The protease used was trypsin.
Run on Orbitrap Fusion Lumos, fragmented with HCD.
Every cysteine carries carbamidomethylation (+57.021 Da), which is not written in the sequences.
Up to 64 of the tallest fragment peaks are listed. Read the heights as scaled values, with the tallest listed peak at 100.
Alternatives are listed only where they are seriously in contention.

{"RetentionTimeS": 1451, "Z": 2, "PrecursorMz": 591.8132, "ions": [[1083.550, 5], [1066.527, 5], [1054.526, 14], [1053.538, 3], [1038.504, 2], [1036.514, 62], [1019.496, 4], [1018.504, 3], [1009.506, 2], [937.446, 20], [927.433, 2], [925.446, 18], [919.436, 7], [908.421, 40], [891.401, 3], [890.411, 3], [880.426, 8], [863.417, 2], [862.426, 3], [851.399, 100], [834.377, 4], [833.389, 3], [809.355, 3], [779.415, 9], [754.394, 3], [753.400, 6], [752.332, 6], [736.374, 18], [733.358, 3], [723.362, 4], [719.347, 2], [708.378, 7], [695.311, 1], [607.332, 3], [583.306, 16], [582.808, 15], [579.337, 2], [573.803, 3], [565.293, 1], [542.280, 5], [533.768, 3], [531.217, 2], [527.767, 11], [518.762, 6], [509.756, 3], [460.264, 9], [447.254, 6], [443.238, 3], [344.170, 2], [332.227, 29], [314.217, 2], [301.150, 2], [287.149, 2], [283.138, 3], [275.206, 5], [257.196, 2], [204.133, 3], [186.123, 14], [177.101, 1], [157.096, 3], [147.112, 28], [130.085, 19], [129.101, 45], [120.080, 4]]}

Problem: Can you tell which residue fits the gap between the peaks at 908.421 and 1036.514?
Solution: The peaks are 128.093 apart, matching lysine (K) with residue mass 128.095.

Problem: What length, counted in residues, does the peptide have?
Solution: A total of 10 residues.

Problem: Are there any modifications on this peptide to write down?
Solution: No, nothing to report.

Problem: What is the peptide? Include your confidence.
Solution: VGFRFEDGKK
Posterior probability: 0.99

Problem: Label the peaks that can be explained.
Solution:
| m/z | ion |
|---|---|
| 120.080 | immonium F |
| 129.101 | a(2) |
| 130.085 | y(1)-NH3 |
| 147.112 | y(1) |
| 157.096 | b(2) |
| 186.123 | internal GK |
| 257.196 | y(2)-H2O |
| 275.206 | y(2) |
| 301.150 | internal DGK |
| 314.217 | y(3)-H2O |
| 332.227 | y(3) |
| 443.238 | b(4)-NH3 |
| 447.254 | y(4) |
| 460.264 | b(4) |
| 509.756 | b(9)-H2O^2+ |
| 518.762 | b(9)^2+ |
| 533.768 | y(9)-NH3^2+ |
| 542.280 | y(9)^2+ |
| 579.337 | a(5) |
| 582.808 | precursor-H2O^2+ |
| 583.306 | precursor-NH3^2+ |
| 607.332 | b(5) |
| 708.378 | a(6) |
| 719.347 | b(6)-NH3 |
| 723.362 | y(6) |
| 736.374 | b(6) |
| 833.389 | b(7)-H2O |
| 834.377 | b(7)-NH3 |
| 851.399 | b(7) |
| 880.426 | a(8) |
| 890.411 | b(8)-H2O |
| 891.401 | b(8)-NH3 |
| 908.421 | b(8) |
| 1009.506 | y(8)-NH3 |
| 1018.504 | b(9)-H2O |
| 1019.496 | b(9)-NH3 |
| 1036.514 | b(9) |
| 1066.527 | y(9)-NH3 |
| 1083.550 | y(9) |

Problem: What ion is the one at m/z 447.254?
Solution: The signal at m/z 447.254 is annotated y(4): the last 4 residues (DGKK), charge 1+.

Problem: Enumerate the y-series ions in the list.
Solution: y1, y2, y3, y4, y6 and y9.